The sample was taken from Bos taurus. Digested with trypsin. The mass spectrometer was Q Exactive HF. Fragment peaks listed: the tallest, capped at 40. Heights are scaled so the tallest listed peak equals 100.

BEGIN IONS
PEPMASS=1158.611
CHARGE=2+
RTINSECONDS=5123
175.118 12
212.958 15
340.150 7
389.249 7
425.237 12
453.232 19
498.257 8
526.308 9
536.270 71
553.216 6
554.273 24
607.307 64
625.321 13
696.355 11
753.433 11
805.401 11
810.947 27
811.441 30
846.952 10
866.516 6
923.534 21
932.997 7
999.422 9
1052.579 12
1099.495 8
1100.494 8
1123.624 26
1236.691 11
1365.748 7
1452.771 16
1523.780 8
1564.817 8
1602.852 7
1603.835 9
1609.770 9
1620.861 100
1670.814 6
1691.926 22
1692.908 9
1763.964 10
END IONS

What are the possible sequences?
[Gln->pyro-Glu]-QDLLTAAPASEIAEGLNLHTIR
Conf.: secure, 99%
Next best: none

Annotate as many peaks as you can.
175.118 (y1), 340.150 (b3), 389.249 (y3), 425.237 (a4), 453.232 (b4), 498.257 (internal-PASEI), 526.308 (y4), 536.270 (b5-H2O), 554.273 (b5), 607.307 (b6-H2O), 625.321 (b6), 696.355 (b7), 753.433 (y6), 810.947 (y15^2), 866.516 (y7), 923.534 (y8), 1052.579 (y9), 1123.624 (y10), 1236.691 (y11), 1365.748 (y12), 1452.771 (y13), 1602.852 (y15-H2O), 1603.835 (y15-NH3), 1620.861 (y15), 1691.926 (y16)

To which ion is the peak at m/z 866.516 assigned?
The peak at m/z 866.516 is the ion y7, which here means the last 7 residues (LNLHTIR), charge 1+.

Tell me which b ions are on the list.
b3, b4, b5, b6 and b7.